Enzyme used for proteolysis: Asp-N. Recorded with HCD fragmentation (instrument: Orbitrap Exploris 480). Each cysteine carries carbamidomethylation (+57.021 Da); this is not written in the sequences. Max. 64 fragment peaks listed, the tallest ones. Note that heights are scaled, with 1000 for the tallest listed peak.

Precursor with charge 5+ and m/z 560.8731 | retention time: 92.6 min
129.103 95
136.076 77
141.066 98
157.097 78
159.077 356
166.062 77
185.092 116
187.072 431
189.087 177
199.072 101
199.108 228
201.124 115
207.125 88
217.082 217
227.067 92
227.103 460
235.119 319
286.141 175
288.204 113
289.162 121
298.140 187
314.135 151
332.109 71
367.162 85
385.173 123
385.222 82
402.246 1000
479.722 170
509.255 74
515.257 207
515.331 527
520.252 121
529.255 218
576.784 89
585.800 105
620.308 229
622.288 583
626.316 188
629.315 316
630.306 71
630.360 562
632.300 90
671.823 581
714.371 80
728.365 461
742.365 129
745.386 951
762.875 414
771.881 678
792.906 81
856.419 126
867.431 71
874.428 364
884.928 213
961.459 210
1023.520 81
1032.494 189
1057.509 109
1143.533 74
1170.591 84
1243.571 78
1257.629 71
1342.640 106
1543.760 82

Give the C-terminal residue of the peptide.
L/I, leucine or isoleucine.

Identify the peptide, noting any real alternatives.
{"DAVPHPRFYCVLSPEASEDDLNRL": 0.99}

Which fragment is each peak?
136.076,imm Y
157.097,internal-SP-28
159.077,a2
185.092,internal-SP
187.072,b2
189.087,internal-SE-28
199.072,internal-SE-18
199.108,internal-PE-28
201.124,internal-LS
207.125,internal-PH-28
217.082,internal-SE
227.103,internal-PE
235.119,internal-PH
286.141,b3
288.204,y2
298.140,internal-PEA
314.135,internal-SPE
332.109,internal-SED
385.173,internal-SPEA
385.222,y3-17
402.246,y3
515.331,y4
520.252,b5
622.288,b10^2
630.360,y5
671.823,b11^2
728.365,b12^2
745.386,y6
762.875,b13-18^2
771.881,b13^2
856.419,y7-18
874.428,y7
884.928,b15^2
961.459,y8
1032.494,y9
1143.533,y10-18
1243.571,b10
1342.640,b11

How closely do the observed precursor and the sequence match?
Compared with the calculated m/z (560.8730), the error amounts to +0.2 ppm.

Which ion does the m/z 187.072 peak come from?
The signal at m/z 187.072 corresponds to b2, namely the first 2 residues (DA), charge 1+.

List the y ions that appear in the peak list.
y2, y3, y4, y5, y6, y7, y8 and y9.